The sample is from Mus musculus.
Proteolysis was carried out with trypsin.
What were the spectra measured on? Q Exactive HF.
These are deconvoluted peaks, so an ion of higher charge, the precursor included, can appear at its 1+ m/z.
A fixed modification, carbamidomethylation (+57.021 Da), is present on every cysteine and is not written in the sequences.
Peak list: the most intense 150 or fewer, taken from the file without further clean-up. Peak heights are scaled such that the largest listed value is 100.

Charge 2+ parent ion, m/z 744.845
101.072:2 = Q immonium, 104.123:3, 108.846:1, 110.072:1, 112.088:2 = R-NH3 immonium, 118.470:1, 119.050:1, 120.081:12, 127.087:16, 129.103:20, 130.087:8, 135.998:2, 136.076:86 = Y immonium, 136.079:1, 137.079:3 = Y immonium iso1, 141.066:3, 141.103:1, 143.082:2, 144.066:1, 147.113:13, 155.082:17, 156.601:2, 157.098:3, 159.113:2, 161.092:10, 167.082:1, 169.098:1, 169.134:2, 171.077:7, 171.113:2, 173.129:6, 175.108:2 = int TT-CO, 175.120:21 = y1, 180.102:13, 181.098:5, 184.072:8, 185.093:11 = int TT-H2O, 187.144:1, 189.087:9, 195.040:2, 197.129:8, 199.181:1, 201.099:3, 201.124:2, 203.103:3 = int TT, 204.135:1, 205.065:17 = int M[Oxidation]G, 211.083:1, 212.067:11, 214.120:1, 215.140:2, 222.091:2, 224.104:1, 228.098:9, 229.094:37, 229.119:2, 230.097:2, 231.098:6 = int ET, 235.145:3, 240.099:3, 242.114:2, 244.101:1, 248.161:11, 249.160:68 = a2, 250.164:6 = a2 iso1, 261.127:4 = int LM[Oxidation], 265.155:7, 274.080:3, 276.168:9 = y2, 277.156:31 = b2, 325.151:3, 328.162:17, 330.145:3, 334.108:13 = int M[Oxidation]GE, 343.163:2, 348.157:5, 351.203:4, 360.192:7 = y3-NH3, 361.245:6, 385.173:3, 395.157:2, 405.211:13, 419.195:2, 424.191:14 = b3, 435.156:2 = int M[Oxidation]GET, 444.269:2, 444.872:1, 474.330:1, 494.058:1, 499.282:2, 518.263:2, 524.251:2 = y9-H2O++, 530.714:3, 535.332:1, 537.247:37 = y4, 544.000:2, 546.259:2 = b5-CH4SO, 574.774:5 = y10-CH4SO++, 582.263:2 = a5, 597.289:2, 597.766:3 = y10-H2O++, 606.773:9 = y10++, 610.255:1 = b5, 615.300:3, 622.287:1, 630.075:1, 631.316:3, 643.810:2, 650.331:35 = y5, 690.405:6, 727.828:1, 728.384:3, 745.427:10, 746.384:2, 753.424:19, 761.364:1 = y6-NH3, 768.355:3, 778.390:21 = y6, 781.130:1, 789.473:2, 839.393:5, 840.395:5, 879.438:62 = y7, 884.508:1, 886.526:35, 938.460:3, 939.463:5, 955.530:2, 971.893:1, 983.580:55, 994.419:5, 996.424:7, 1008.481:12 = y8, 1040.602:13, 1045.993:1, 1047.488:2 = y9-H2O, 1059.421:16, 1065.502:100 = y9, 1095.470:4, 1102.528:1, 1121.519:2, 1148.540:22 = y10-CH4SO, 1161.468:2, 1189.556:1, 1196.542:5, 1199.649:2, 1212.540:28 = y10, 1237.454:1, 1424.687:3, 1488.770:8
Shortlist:
#1 YLM[Oxidation]GETQLCTTR | 0.99
Mods: oxidation on M3
Matched intensity: 52%
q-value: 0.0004